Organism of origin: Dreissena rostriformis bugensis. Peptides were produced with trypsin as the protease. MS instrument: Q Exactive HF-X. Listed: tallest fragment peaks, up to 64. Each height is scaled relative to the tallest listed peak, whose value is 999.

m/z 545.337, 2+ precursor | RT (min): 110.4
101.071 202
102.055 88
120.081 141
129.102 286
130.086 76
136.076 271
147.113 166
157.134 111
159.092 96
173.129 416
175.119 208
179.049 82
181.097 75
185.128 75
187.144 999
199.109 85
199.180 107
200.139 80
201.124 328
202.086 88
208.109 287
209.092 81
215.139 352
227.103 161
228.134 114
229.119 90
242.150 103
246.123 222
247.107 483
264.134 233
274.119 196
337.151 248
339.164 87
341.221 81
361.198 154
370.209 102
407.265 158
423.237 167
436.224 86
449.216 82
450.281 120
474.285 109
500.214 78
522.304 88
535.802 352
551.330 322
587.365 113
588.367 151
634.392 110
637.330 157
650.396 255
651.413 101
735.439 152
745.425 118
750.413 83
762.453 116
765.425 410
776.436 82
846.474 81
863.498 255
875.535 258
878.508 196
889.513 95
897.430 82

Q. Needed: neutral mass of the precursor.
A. By the relation M = (m/z − 1.00728) × 2, M is 1088.659 Da.

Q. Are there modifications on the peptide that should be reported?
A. No, nothing to report.

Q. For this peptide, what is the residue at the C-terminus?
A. K = lysine.

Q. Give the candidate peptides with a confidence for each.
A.
- TLLQQVFLK, probability 99%

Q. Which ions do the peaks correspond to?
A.
  101.071 immonium Q
  120.081 immonium F
  129.102 y1-H2O
  130.086 y1-NH3
  147.113 y1
  187.144 a2
  215.139 b2
  370.209 LQQ internal
  407.265 y3
  634.392 y5
  745.425 y6-NH3
  762.453 y6
  875.535 y7

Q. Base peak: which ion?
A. Ion: a2. m/z: 187.144. Corresponds to the first 2 residues (TL), charge 1+, minus CO.